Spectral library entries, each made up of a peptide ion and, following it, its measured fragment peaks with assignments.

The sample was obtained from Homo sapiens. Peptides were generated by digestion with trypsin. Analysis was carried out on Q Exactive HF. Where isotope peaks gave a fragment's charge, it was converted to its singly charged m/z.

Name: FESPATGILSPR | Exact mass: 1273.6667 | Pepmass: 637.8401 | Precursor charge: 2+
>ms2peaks
[147.112, 35]
[154.050, 9]
[157.097, 13]
[159.077, 12]
[159.091, 11]
[162.995, 9]
[169.097, 22]
[169.134, 13]
[173.092, 12]
[173.128, 26]
[175.119, 33] y1
[181.060, 13]
[183.149, 13]
[185.091, 15]
[185.128, 11]
[187.108, 12]
[187.144, 26]
[197.128, 16]
[201.124, 16]
[207.112, 19]
[212.103, 9]
[215.138, 21]
[217.114, 100]
[219.150, 11]
[225.535, 9]
[226.118, 9]
[227.173, 10]
[238.117, 15]
[244.169, 12]
[246.153, 10]
[249.122, 50] a2
[253.040, 20]
[253.128, 13]
[254.148, 13]
[272.171, 11] y2
[274.104, 14]
[277.118, 36] b2
[279.099, 11]
[326.171, 10]
[345.185, 16]
[374.074, 23]
[394.107, 11]
[409.186, 12]
[428.284, 26]
[447.261, 16] y9-H2O^2+
[464.259, 13]
[472.284, 13] y4
[487.317, 11]
[532.706, 10]
[534.172, 10]
[557.342, 15]
[558.339, 17]
[573.298, 82]
[619.310, 12]
[642.392, 35] y6
[701.415, 11]
[743.439, 47] y7
[814.468, 50]
[911.536, 68] y9
[927.322, 13]
[927.508, 79]
[998.552, 65] y10
[1175.393, 11]
//
Assignment confidence: high

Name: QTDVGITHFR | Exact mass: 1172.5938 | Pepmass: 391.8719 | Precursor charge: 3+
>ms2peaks
[147.112, 8]
[149.023, 33]
[158.092, 8] y1-NH3
[167.033, 5]
[167.081, 6]
[169.097, 3]
[170.117, 5]
[171.112, 7] internal-GI
[173.128, 4]
[175.118, 26] y1
[183.148, 4]
[184.107, 5]
[185.091, 11]
[187.107, 28] internal-DV-CO
[195.073, 10]
[212.102, 4] b2-H2O
[213.086, 4] b2-NH3
[215.102, 4] internal-DV
[217.081, 5] internal-TD
[230.127, 22] y3^2+
[233.131, 4]
[233.164, 12]
[235.143, 3]
[239.113, 9] internal-TH
[246.180, 4]
[250.120, 4]
[263.138, 11]
[272.123, 4] internal-DVG
[278.114, 4]
[285.135, 4] internal-HF
[305.160, 5] y2-NH3
[310.102, 3]
[322.187, 32] y2
[327.129, 10] b3-H2O
[335.204, 9]
[335.696, 25]
[337.189, 3] y5^2+
[338.180, 4]
[356.696, 5] y6-H2O^2+
[374.217, 12]
[385.866, 5] precursor-H2O^3+
[398.200, 3]
[415.234, 4] y7^2+
[426.196, 5] b4-H2O
[442.218, 4] y3-NH3
[444.292, 10]
[451.264, 5]
[459.244, 37] y3
[483.217, 35] b5-H2O
[516.268, 3]
[518.327, 3]
[519.330, 6]
[523.285, 5]
[542.280, 3] y4-H2O
[543.265, 4] y4-NH3
[560.292, 100] y4
[572.345, 7]
[573.336, 13]
[598.332, 5]
[636.361, 5]
[670.386, 14]
[673.369, 5] y5
[679.350, 4]
[730.396, 63] y6
//
Assignment confidence: high

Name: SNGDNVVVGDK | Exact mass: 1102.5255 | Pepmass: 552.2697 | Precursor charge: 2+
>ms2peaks
[147.113, 34] y1
[156.075, 16]
[157.061, 36]
[168.695, 14]
[183.112, 36]
[185.056, 31] b2-NH3
[187.107, 97]
[201.123, 40]
[202.082, 30] b2
[213.085, 15]
[215.141, 19]
[216.103, 17]
[262.139, 20] y2
[304.451, 63]
[319.161, 100] y3
[418.229, 84] y4
[517.297, 67] y5
[730.402, 17] y7
[902.456, 21] y9
[903.461, 23] y9 M+1
[1136.964, 17]
//
Assignment confidence: high

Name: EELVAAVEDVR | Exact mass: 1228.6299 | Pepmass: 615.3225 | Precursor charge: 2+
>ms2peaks
[147.112, 14]
[157.134, 7]
[171.113, 14] internal-VA
[173.128, 11]
[175.119, 19] y1
[185.165, 13]
[197.129, 8]
[201.124, 17] internal-VE-CO
[204.136, 7]
[207.114, 15]
[213.086, 8]
[215.139, 7]
[229.119, 8] internal-VE
[231.098, 17] a2
[239.971, 7]
[241.082, 17] b2-H2O
[259.092, 45] b2
[261.156, 22]
[274.187, 76] y2
[279.905, 5]
[294.146, 6]
[303.213, 8]
[304.450, 20]
[326.174, 10]
[354.166, 19] b3-H2O
[372.177, 12] b3
[374.242, 9]
[389.215, 9] y3
[425.241, 6]
[445.279, 8]
[447.257, 8]
[453.235, 7] b4-H2O
[518.262, 6] y4
[524.267, 5] b5-H2O
[617.324, 16] y5
[688.362, 32] y6
[720.375, 8]
[750.074, 5]
[759.402, 100] y7
[856.469, 34]
[858.469, 45] y8
[937.424, 6]
[941.554, 11]
[969.550, 6]
[971.553, 14] y9
[972.540, 7]
[1059.589, 12]
[1142.551, 6]
[1229.698, 37]
//
Assignment confidence: high

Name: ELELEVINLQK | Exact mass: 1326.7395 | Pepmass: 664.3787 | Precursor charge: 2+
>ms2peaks
[145.097, 13]
[147.113, 31] y1
[151.603, 7]
[156.077, 18]
[159.092, 11]
[161.418, 7]
[171.113, 7]
[173.128, 85]
[175.119, 15]
[183.112, 10]
[185.165, 8]
[187.143, 8]
[197.128, 53]
[199.180, 6]
[200.139, 9] internal-IN-CO
[201.122, 59] internal-EV-CO
[215.139, 100] a2
[223.107, 7]
[225.123, 45] b2-H2O
[228.134, 32] internal-IN
[229.117, 43] internal-EV
[242.150, 7] internal-LQ
[243.134, 56] b2
[257.160, 14] y2-H2O
[258.143, 12] y2-NH3
[275.171, 18] y2
[296.913, 6]
[302.147, 9]
[304.497, 29]
[326.172, 13]
[327.203, 16] internal-VIN
[331.233, 7]
[341.218, 8] internal-INL
[342.206, 9]
[354.165, 38] b3-H2O
[356.195, 9] internal-NLQ
[362.138, 8]
[372.175, 24] b3
[383.726, 6]
[388.254, 11] y3
[466.171, 7]
[468.249, 12]
[471.247, 10] internal-ELEV
[485.275, 15] y4-NH3
[494.297, 11]
[496.244, 8]
[502.298, 28] y4
[552.301, 10]
[560.275, 12]
[569.325, 9]
[596.288, 9] b5-H2O
[615.387, 33] y5
[650.335, 7]
[714.448, 44] y6
[766.448, 11]
[781.425, 8]
[807.456, 9]
[825.491, 9]
[843.491, 59] y7
[882.464, 10]
[954.482, 9]
[955.501, 9]
[956.571, 31] y8
[1085.601, 10]
//
Assignment confidence: high

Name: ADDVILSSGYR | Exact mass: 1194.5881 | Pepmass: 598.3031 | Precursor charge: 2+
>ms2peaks
[145.074, 3]
[147.112, 8]
[157.110, 3] y1-H2O
[158.092, 3] y1-NH3
[159.076, 8] a2
[173.130, 4] internal-LS-CO
[175.119, 16] y1
[185.165, 4]
[186.089, 3]
[187.071, 22] b2
[187.107, 18] internal-DV-CO
[188.221, 3]
[193.097, 5]
[199.179, 4]
[201.123, 13] internal-LS
[215.103, 7] internal-DV
[218.149, 6]
[229.117, 3]
[230.112, 4]
[249.124, 4]
[259.094, 4]
[267.149, 61]
[277.119, 5]
[295.144, 13]
[302.098, 86] b3
[302.137, 5]
[304.498, 10]
[315.202, 58]
[330.131, 5] internal-DDV
[337.151, 7]
[355.161, 11]
[373.172, 26] a4
[378.177, 4] y3-NH3
[395.205, 4] y3
[401.165, 21] b4
[415.181, 4]
[430.228, 8]
[465.212, 4] y4-NH3
[482.236, 14] y4
[486.255, 4] a5
[514.251, 6] b5
[527.249, 4]
[544.269, 9]
[552.243, 3] y5-NH3
[569.268, 61] y5
[643.336, 9]
[664.342, 4] y6-H2O
[682.225, 6]
[682.351, 100] y6
[754.376, 4]
[772.385, 17]
[795.288, 5]
[795.437, 86] y7
[819.395, 4]
[883.411, 6]
[885.436, 4]
[894.494, 10]
[895.510, 5]
[901.425, 28]
[960.539, 3]
[1009.512, 9]
[1048.468, 5]
//
Assignment confidence: fairly high
Next best: ADDVIISSGYR (very low)